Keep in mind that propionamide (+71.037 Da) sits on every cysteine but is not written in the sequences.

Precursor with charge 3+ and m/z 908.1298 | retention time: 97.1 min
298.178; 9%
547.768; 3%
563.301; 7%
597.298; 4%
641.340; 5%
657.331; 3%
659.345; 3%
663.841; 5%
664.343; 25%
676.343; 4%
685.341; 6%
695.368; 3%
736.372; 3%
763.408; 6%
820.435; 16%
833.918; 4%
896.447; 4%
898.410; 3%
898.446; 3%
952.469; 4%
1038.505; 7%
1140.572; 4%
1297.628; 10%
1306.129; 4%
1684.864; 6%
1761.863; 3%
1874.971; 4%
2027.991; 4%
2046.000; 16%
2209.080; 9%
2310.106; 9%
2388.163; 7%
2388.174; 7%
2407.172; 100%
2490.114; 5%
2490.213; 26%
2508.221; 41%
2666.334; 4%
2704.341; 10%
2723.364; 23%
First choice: LTTPTYGDLNHLVSATMSGVTTCLR (0.99)
Calculated mass: 2721.3466 Da; Precursor error: +7.7 ppm; Share of listed intensity explained: 73%; Measured neutral mass: 2721.368 Da; Order taken from the database: L1-T2, G7-L12, S14-T16, M17-S18, T22-R25
Fragment matches: y4 = 563.301, y5 = 664.343, y6 = 763.408, y7 = 820.435, y9 = 1038.505, y12 = 1297.628, y19 = 2046.000, y20 = 2209.080, y21 = 2310.106, y22 = 2407.172, y23 = 2508.221, b12²⁺ = 663.841, b16 = 1684.864, y11-NH3²⁺ = 597.298, y19-H2O = 2027.991, y23-H2O = 2490.213, b3-H2O = 298.178, b6-H2O = 659.345, b16-H2O²⁺ = 833.918

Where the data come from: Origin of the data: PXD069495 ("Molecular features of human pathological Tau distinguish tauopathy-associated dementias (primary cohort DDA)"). The sample was taken from Homo sapiens. Enzymatic digestion was performed using trypsin. Which instrument? timsTOF Pro.